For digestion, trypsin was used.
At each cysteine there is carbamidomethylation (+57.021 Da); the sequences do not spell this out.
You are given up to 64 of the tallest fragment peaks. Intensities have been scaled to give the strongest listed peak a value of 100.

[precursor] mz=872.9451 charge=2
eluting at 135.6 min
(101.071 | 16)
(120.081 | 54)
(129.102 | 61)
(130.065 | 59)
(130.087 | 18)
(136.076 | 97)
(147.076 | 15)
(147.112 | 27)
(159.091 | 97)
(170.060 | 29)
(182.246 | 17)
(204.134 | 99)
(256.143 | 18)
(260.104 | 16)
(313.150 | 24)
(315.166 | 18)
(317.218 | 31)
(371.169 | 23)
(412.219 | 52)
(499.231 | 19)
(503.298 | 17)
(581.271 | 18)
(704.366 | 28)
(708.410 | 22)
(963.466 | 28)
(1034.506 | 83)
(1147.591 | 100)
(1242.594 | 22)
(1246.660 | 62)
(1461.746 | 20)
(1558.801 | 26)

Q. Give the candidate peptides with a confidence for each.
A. WPSQVLAMQSNWIGK, 0.99

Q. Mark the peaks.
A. [(147.112, "y(1)"), (204.134, "y(2)"), (317.218, "y(3)"), (503.298, "y(4)"), (704.366, "y(6)"), (963.466, "y(8)"), (1034.506, "y(9)"), (1147.591, "y(10)"), (1246.660, "y(11)"), (1461.746, "y(13)"), (1558.801, "y(14)"), (371.169, "b(3)"), (499.231, "b(4)"), (1242.594, "b(11)"), (129.102, "y(1)-H2O"), (130.087, "y(1)-NH3"), (581.271, "b(5)-NH3"), (256.143, "a(2)"), (260.104, "MQ internal"), (313.150, "PSQ internal"), (315.166, "SQV internal"), (412.219, "PSQV internal"), (101.071, "Q immonium"), (159.091, "W immonium")]

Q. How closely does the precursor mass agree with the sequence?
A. The calculated m/z equals 872.9456; accordingly, the error equals -0.6 ppm.

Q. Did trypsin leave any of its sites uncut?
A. No missed sites.